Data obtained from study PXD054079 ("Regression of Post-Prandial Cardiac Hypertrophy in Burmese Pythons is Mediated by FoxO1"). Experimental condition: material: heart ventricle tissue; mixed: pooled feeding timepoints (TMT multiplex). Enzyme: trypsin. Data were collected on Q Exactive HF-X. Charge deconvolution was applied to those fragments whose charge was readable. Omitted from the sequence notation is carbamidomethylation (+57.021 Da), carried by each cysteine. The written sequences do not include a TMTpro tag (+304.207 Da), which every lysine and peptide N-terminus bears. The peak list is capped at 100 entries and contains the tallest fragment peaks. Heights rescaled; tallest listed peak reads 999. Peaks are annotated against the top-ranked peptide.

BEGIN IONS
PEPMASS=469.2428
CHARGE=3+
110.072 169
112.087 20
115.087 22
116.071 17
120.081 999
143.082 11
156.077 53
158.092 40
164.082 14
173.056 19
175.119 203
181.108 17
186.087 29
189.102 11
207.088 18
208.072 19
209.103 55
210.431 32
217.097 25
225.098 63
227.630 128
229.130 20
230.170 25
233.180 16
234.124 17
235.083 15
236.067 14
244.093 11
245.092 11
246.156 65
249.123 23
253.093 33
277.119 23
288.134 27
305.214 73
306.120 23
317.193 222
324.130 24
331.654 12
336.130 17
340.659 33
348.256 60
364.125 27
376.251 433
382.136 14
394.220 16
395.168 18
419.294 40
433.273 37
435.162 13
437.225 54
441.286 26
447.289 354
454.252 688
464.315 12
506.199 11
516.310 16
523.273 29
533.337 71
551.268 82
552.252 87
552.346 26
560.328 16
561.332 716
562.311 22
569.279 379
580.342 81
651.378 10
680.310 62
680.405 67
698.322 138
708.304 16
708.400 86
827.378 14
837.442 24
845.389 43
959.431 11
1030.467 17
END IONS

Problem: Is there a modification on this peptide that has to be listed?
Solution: Yes. Mods: deamidation on N6.

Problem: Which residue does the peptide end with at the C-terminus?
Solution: Arginine, i.e. R.

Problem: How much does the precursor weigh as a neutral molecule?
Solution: By the relation M = (m/z − 1.00728) × 3, M is 1404.707 Da.

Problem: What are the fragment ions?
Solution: 175.119 is y1, 246.156 is y2, 317.193 is y3, 454.252 is y4, 227.630 is y4++, 569.279 is y5, 698.322 is y6, 845.389 is y7, 959.431 is y8, 1030.467 is y9, 376.251 is b1, 447.289 is b2, 561.332 is b3, 708.400 is b4, 837.442 is b5, 158.092 is y1-NH3, 229.130 is y2-NH3, 437.225 is y4-NH3, 552.252 is y5-NH3, 680.310 is y6-H2O, 340.659 is y6-H2O++, 827.378 is y7-H2O, 348.256 is a1, 419.294 is a2, 533.337 is a3, 680.405 is a4, 115.087 is int(AA-CO), 143.082 is int(AA), 181.108 is int(HA-CO), 186.087 is int(AN), 209.103 is int(HA), 225.098 is int(N[Deamidated]H-CO), 249.123 is int(FE-CO), 253.093 is int(N[Deamidated]H), 277.119 is int(FE), 324.130 is int(N[Deamidated]HA), 364.125 is int(EN[Deamidated]H-H2O), 382.136 is int(EN[Deamidated]H), 395.168 is int(N[Deamidated]HAA), 110.072 is imm H, 112.087 is imm R-NH3, 120.081 is imm F, 305.214 is cleaved tag

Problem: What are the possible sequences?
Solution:
1) AANFEN[Deamidated]HAAR | very high

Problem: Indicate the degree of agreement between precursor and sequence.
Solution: The error is -0.4 ppm relative to the theoretical m/z of 469.2430.